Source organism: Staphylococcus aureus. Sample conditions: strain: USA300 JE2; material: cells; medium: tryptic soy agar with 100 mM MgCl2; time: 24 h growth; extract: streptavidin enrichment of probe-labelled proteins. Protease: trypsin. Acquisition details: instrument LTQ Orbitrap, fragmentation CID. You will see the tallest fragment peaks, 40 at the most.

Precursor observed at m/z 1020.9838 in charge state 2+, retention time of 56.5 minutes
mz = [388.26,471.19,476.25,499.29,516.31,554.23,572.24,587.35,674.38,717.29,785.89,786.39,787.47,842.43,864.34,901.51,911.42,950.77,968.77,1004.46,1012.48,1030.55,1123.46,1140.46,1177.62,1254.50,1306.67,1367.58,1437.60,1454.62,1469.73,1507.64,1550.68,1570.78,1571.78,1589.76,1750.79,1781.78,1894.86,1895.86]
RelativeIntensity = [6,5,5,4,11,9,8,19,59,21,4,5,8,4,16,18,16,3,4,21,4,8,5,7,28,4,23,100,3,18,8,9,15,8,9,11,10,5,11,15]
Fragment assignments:
ion	m/z
y3 +QLK	388.26
y4 +Q	516.31
y5 +A	587.35
y6 +S	674.38
y7 +I	787.47
y8 +N	901.51
y9 +E	1030.55
y10 +F	1177.62
y11 +E	1306.67
y12 +Y	1469.73
y13 +T	1570.78
y13^2	785.89
y14^2 +I	842.43
b4	471.19
b5 +T	572.24
b7 +YE	864.34
b9 +FE	1140.46
b10 +N	1254.50
b11 +I	1367.58
b12 +S	1454.62
b15 +AQQ	1781.78
b16 +L	1894.86
y4-17	499.29
b5-18	554.23
b6-18	717.29
b13-18	1507.64
precursor-17^2	1012.48
y13^2 13C	786.39
y13 13C	1571.78
b16 13C	1895.86
Peptide: C[Pyro-carbamidomethyl]DVITYEFENISAQQLK
Estimated confidence: favoured
Measured neutral mass: 2039.953 Da